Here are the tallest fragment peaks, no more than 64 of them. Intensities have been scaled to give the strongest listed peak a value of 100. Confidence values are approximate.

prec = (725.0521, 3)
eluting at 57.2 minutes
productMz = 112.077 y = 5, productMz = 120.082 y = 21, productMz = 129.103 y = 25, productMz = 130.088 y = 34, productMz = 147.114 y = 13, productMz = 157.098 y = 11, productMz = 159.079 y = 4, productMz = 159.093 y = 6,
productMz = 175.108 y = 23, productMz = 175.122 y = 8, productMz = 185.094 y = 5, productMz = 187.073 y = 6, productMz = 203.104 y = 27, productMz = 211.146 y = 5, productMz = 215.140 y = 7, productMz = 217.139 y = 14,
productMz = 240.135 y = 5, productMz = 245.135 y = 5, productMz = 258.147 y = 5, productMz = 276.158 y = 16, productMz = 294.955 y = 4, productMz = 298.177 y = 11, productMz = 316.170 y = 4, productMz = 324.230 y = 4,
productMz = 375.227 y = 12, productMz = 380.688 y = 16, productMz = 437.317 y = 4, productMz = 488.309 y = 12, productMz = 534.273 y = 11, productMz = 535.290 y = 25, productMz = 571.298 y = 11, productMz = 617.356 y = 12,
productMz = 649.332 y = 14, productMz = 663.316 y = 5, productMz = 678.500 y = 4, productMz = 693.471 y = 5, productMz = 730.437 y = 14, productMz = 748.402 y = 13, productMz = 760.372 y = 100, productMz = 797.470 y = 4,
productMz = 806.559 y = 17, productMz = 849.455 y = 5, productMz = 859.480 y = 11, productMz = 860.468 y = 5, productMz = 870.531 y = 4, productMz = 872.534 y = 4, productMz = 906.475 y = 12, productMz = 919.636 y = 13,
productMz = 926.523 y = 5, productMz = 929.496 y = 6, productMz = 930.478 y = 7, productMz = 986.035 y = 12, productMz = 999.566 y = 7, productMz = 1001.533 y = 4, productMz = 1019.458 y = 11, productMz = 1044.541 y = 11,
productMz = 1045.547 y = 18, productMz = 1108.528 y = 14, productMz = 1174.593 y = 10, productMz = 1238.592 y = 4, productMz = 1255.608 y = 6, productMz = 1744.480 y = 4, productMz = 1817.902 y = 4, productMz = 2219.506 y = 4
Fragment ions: 129.103 -> y1-H2O | 130.088 -> y1-NH3 | 147.114 -> y1 | 159.093 -> immonium W | 175.108 -> a2 | 185.094 -> b2-H2O | 203.104 -> b2 | 258.147 -> y2-H2O | 276.158 -> y2 | 298.177 -> b3-H2O | 375.227 -> y3 | 488.309 -> y4 | 617.356 -> y5 | 649.332 -> b11-NH3 2+ | 730.437 -> y6 | 859.480 -> y7 | 870.531 -> b7 | 929.496 -> y15 2+ | 986.035 -> y16 2+ | 999.566 -> b8 | 1045.547 -> y9 | 1174.593 -> y10
Likeliest peptide: TTIVRLWEEGEELELVEK
Confidence: 99%
Chemical formula: C97H157N23O33 | Monoisotopic mass: 2172.1314 Da | From protein: Urokinase plasminogen activator surface receptor (PLAUR, Q03405) | Position in protein: 48-65 | Protein's organism: Homo sapiens

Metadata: organism=Homo sapiens. Proteolytic enzyme: trypsin. Frag. method: HCD.